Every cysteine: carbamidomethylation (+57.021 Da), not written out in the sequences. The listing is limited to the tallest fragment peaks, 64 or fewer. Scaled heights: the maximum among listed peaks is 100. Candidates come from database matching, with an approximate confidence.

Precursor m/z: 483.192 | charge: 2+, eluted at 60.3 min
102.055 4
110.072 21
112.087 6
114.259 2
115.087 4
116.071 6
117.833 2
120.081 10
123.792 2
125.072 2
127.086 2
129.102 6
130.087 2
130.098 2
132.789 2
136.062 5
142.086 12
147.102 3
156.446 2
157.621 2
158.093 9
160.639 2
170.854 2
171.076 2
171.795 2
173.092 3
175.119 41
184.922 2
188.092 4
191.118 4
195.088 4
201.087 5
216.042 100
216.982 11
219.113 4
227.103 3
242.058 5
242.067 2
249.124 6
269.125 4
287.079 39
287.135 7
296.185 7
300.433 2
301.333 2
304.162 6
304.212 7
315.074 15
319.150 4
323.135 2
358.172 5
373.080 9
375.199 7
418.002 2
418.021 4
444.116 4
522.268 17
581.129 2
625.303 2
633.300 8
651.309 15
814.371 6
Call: AY(+79.97)EFAER
Confidence: 99%
Formula: C40H57N10O16P
Calculated mass: 964.3692 Da
Cleavages seen: 5 of 6
Observed mass: 964.369 Da
Order not shown by the fragments: A1-Y2
Identified fragments: 102.06: imm(E), 112.09: imm(R-NH3), 120.08: imm(F), 158.09: y1-NH3, 175.12: y1, 216.04: imm(Y(ph)), 287.08: a2, 287.14: y2-NH3, 304.16: y2, 315.07: b2, 358.17: y3-NH3, 375.20: y3, 444.12: b3, 522.27: y4, 633.30: y5-H2O, 651.31: y5

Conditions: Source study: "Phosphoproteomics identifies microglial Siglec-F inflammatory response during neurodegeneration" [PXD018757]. Origin (species): Mus musculus. Digestion protease: trypsin. Frag. method: HCD.